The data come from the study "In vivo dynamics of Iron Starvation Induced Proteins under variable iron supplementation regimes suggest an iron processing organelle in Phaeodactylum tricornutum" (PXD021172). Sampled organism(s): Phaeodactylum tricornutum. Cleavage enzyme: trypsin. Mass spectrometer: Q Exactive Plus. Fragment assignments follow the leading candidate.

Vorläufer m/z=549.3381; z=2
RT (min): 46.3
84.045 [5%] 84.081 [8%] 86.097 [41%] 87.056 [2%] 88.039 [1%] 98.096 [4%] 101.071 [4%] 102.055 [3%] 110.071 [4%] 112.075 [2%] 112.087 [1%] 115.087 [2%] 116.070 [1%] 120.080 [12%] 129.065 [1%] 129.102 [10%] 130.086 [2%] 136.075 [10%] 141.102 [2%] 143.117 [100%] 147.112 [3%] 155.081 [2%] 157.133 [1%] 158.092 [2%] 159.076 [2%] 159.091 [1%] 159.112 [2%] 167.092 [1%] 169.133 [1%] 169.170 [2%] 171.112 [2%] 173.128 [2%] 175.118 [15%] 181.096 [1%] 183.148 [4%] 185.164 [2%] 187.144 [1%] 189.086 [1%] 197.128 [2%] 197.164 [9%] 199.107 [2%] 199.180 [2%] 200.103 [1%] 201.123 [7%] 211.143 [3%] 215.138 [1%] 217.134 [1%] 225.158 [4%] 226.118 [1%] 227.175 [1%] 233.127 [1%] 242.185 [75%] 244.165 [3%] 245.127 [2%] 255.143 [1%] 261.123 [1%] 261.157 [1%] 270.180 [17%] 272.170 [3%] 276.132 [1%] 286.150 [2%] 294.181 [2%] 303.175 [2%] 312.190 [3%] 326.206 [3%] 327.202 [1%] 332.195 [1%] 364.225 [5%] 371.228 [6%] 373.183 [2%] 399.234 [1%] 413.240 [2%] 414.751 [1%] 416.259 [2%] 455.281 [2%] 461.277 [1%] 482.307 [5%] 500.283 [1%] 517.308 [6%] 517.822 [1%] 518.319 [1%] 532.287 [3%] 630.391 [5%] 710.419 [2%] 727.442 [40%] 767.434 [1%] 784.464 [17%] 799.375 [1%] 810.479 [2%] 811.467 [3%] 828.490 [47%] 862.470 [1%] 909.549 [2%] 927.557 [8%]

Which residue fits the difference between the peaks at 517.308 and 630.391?
The gap is 113.083, which matches leucine or isoleucine (L/I), residue mass 113.084.

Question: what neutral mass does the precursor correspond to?
(m/z − 1.00728) × 2 = 1096.662 Da.

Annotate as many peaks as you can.
84.045: immonium Q-NH3 | 86.097: immonium L/I | 101.071: immonium Q | 112.087: immonium R-NH3 | 143.117: a1 | 158.092: y1-NH3 | 171.112: b1 | 173.128: int(VT-CO) | 175.118: y1 | 181.096: int(TP-H2O) | 183.148: int(PL-CO) | 187.144: int(LT-CO) | 197.128: int(LT-H2O) | 199.107: int(TP) | 201.123: int(VT) | 211.143: int(PL) | 215.138: int(LT) | 242.185: a2 | 270.180: b2 | 286.150: y2-NH3 | 294.181: int(TPL-H2O) | 303.175: y2 | 312.190: int(TPL) | 364.225: y6^2 | 371.228: b3 | 399.234: y3-NH3 | 413.240: int(TPLT) | 414.751: y7^2 | 416.259: y3 | 455.281: y8-H2O^2 | 500.283: y4-NH3 | 517.308: y4 | 630.391: y5 | 710.419: y6-NH3 | 727.442: y6 | 810.479: y7-H2O | 811.467: y7-NH3 | 828.490: y7 | 909.549: y8-H2O | 927.557: y8

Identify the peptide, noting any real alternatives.
[Carbamidomethyl]-LVTPLTLQR, probability 0.85

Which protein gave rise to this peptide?
40S ribosomal protein S6 (PHATR_18559, B5Y4X4), residues 179 to 187.

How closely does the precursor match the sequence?
Calculated m/z: 549.3375; error: +1.1 ppm.